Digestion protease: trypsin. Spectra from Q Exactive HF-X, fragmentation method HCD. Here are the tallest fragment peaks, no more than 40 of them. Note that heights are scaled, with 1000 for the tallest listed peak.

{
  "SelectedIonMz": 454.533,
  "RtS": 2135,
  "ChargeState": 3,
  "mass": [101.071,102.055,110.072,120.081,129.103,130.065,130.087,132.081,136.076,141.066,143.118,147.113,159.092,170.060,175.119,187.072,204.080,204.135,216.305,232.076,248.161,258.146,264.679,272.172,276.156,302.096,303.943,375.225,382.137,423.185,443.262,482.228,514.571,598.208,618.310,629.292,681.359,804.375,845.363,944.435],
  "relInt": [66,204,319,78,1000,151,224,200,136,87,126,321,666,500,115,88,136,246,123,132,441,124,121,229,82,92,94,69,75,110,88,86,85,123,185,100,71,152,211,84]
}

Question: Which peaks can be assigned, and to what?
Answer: 147.11: y1 +K; 248.16: y2 +T; 629.29: y5 +HEN[+0.9840]; 845.36: y7 +SE; 423.19: y7^2+; 944.44: y8 +V; 129.10: y1-H2O; 130.09: y1-NH3; 258.15: AVS internal; 382.14: HEN[+0.9840] internal; 102.06: imm(E); 110.07: imm(H); 159.09: imm(W)

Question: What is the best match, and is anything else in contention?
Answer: WC[+57.0215]AVSEHEN[+0.9840]TK
Reliability: 98%
Next best: -

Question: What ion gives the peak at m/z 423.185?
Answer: The signal at m/z 423.185 is annotated y7^2+: the last 7 residues (SEHENTK), charge 2+.

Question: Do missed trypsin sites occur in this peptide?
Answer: No site was missed.

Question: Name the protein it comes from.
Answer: Serotransferrin (Tf, Q921I1), residues 27 to 37; number of other genes with the same peptide: 1.

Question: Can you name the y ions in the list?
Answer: y1, y2, y5, y7 and y8.